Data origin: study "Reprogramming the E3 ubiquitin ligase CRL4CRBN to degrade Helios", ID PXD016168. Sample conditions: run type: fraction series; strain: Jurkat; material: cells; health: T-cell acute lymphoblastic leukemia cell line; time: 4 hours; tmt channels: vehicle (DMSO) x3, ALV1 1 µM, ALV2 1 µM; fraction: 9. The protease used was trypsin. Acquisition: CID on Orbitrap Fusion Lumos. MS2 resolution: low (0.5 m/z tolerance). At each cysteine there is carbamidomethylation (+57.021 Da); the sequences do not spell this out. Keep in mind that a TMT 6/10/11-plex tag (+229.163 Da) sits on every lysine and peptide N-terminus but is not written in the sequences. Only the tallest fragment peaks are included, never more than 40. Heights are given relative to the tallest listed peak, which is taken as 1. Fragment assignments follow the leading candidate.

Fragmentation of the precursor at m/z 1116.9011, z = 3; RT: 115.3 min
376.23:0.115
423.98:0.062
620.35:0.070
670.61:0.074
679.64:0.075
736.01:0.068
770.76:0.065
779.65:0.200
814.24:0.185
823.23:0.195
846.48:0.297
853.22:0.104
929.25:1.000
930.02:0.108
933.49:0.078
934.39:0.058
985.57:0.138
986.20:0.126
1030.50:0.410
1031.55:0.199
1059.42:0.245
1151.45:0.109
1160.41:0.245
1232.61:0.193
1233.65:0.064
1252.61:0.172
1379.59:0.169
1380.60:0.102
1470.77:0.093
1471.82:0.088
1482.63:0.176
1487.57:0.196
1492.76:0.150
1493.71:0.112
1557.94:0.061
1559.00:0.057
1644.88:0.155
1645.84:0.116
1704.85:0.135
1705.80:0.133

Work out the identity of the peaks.
376.23 y1, 620.35 y3, 846.48 y5, 423.98 y5++, 933.49 y6, 1030.50 y7, 1232.61 y9, 1379.59 y10, 1492.76 y11, 1704.85 y13, 853.22 y13++, 1482.63 y26++, 679.64 b11++, 1470.77 b12, 736.01 b12++, 1557.94 b13, 779.65 b13++, 1644.88 b14, 823.23 b14++, 929.25 b16++, 985.57 b17++, 1059.42 b18++, 1160.41 b20++, 1487.57 b26++, 1252.61 b22++ or b10-H2O, 934.39 y6 isotope, 1031.55 y7 isotope, 1233.65 y9 isotope, 1380.60 y10 isotope, 1471.82 b12 isotope, 1493.71 y11 isotope, 1559.00 b13 isotope, 1645.84 b14 isotope, 1705.80 y13 isotope

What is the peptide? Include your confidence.
RPPSQSLTSSSLSSPDIFDSPSPEEDK
P(correct): 0.99